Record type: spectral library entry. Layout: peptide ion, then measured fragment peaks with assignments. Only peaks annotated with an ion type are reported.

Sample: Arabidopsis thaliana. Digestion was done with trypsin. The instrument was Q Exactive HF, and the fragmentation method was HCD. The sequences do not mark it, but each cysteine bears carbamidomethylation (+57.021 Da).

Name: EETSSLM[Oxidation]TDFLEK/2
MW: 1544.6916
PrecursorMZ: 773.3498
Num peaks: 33
102.056 141 a1
129.102 270 y1-H2O
130.086 215 y1-NH3
147.113 517 y1
161.092 169 internal-TS-CO
171.076 124 internal-TS-H2O
189.088 122 internal-TS
201.124 119 internal-SL
231.098 652 a2
241.082 488 b2-H2O
258.145 245 y2-H2O
259.093 768 b2
276.155 401 y2
342.129 913 b3-H2O
360.140 171 b3
389.241 342 y3
429.162 229 b4-H2O
506.755 126 y8²⁺
516.194 136 b5-H2O
536.310 360 y4
644.311 151 y11²⁺
651.337 259 y5
752.384 712 y6
835.420 315 y7-CH4SO
899.418 999 y7
948.501 196 y8-CH4SO
1012.502 626 y8
1035.531 247 y9-CH4SO
1099.534 634 y9
1122.575 144 y10-CH4SO
1186.565 503 y10
1223.610 155 y11-CH4SO
1287.614 405 y11
How sure: confident

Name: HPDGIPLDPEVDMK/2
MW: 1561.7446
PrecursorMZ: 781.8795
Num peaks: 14
110.072 251 imm. H
129.102 294 y1-H2O
147.113 307 y1
235.119 999 b2
278.153 277 y2
383.191 203 internal-PDGI
393.177 128 y3
441.195 185 internal-DPEV
492.244 209 y4
718.341 717 y6
772.869 498 parent-H2O²⁺
827.398 197 b8-H2O
845.411 309 b8
1043.515 515 y9
How sure: confident

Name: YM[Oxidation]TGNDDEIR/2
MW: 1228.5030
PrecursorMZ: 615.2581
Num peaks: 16
136.076 999 imm. Y
175.119 190 y1
247.107 181 b2-CH4SO
288.203 297 y2
311.106 286 b2
348.154 61 b3-CH4SO
412.149 43 b3
417.245 150 y3
532.269 103 y4
583.257 26 parent-CH4SO²⁺
647.301 69 y5
761.346 61 y6
801.332 17 y7-NH3
818.363 220 y7
901.396 63 y8-H2O
919.414 484 y8
How sure: confident